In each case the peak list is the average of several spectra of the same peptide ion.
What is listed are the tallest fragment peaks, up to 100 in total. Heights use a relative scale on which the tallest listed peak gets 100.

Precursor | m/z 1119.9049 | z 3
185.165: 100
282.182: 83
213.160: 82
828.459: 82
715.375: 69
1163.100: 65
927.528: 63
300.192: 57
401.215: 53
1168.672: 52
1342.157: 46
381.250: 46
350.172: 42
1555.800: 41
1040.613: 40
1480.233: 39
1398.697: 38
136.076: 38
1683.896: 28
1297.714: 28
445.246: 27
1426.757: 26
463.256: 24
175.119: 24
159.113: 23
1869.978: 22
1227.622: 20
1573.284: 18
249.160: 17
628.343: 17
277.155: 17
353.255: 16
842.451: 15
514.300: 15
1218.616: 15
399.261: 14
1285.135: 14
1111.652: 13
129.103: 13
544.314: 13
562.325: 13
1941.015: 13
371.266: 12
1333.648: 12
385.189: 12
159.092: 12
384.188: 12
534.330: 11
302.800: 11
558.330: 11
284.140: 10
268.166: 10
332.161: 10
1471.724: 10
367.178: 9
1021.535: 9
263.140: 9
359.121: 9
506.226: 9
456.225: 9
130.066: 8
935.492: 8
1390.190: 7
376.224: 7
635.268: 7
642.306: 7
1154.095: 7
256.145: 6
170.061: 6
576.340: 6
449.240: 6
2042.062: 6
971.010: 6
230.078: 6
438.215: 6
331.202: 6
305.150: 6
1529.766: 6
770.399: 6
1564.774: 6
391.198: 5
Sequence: LVSVYINDEPWTAWKEEEGALVISNLPER, 99%
Modified residues: none | Molecular formula: C153H233N37O48 | Monoisotopic mass: 3356.6929 Da | Explained intensity: 91% | Order not fixed by the main ion series: L1-V2, P10-W11, P27-E28
Peak identities: 175.119 is y1; 401.215 is y3; 514.300 is y4; 628.343 is y5; 715.375 is y6; 828.459 is y7; 927.528 is y8; 1040.613 is y9; 1111.652 is y10; 1168.672 is y11; 1297.714 is y12; 1426.757 is y13; 1555.800 is y14; 1683.896 is y15; 842.451 is y15²⁺; 1869.978 is y16; 935.492 is y16²⁺; 1941.015 is y17; 971.010 is y17²⁺; 2042.062 is y18; 1021.535 is y18²⁺; 1163.100 is y20²⁺; 1227.622 is y21²⁺; 1285.135 is y22²⁺; 1342.157 is y23²⁺; 1398.697 is y24²⁺; 1480.233 is y25²⁺; 1529.766 is y26²⁺; 1573.284 is y27²⁺; 213.160 is b2; 300.192 is b3; 399.261 is b4; 562.325 is b5; 384.188 is y3-NH3; 1154.095 is y20-H2O²⁺; 1218.616 is y21-H2O²⁺; 1333.648 is y23-NH3²⁺; 1390.190 is y24-NH3²⁺; 1564.774 is y27-NH3²⁺; 282.182 is b3-H2O; 381.250 is b4-H2O; 544.314 is b5-H2O; 1471.724 is b13-NH3; 185.165 is a2; 371.266 is a4; 534.330 is a5; 230.078 is internal ND; 249.160 is internal YI-CO; 256.145 is internal PW-CO; 263.140 is internal VY; 277.155 is internal YI; 284.140 is internal PW; 332.161 is internal SVY-H2O; 350.172 is internal SVY; 359.121 is internal NDE; 367.178 is internal PWT-H2O; 376.224 is internal VYI; 385.189 is internal PWT; 391.198 is internal YIN; 449.240 is internal VSVY; 456.225 is internal PWTA; 463.256 is internal SVYI; 506.226 is internal YIND; 642.306 is internal PWTAW; 770.399 is internal PWTAWK; 136.076 is Imm-Y; 159.092 is Imm-W

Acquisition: Species sampled: Escherichia coli. Fragmented using HCD.